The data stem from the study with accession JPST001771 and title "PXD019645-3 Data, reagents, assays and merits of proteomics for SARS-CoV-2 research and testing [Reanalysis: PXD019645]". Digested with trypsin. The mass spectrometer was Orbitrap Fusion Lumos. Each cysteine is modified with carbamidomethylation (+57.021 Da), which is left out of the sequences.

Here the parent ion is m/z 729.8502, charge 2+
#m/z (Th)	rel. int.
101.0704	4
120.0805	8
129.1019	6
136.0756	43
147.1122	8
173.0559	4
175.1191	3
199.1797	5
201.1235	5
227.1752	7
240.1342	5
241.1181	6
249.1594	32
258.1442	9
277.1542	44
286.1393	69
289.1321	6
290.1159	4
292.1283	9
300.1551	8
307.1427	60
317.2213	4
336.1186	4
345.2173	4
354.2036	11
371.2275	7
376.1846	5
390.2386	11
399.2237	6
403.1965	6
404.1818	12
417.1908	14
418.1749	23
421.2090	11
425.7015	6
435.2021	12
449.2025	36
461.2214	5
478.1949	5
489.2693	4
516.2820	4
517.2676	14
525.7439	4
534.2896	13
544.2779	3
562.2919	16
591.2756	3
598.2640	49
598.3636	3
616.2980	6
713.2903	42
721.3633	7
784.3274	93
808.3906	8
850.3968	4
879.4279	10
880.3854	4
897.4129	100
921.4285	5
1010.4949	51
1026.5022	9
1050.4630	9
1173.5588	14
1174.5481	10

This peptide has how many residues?
A total of 12 residues.

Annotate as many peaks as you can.
* 147.11 = y1 +K
* 307.14 = y2 +C
* 435.20 = y3 +Q
* 598.26 = y4 +Y
* 713.29 = y5 +D
* 784.33 = y6 +A
* 897.41 = y7 +L
* 1010.49 = y8 +L
* 1173.56 = y9 +Y
* 173.06 = b2 +GD
* 286.14 = b3 +I
* 449.20 = b4 +Y
* 562.29 = b5 +L
* 129.10 = y1-H2O
* 289.13 = y2-H2O
* 290.12 = y2-NH3
* 417.19 = y3-H2O
* 418.17 = y3-NH3
* 880.39 = y7-NH3
* 544.28 = b5-H2O
* 258.14 = a3
* 421.21 = a4
* 534.29 = a5
* 199.18 = LL-CO internal
* 227.18 = LL internal
* 249.16 = IY-CO internal
* 277.15 = IY internal
* 292.13 = YQ internal
* 300.16 = LAD internal
* 390.24 = IYL internal
* 478.19 = ADYQ internal
* 101.07 = Imm-Q
* 136.08 = Imm-Y

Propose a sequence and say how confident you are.
GDIYLLADYQCK
Probability correct: 0.99

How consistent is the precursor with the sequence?
The theoretical value, m/z 729.8503, yields a relative error of -0.2 ppm.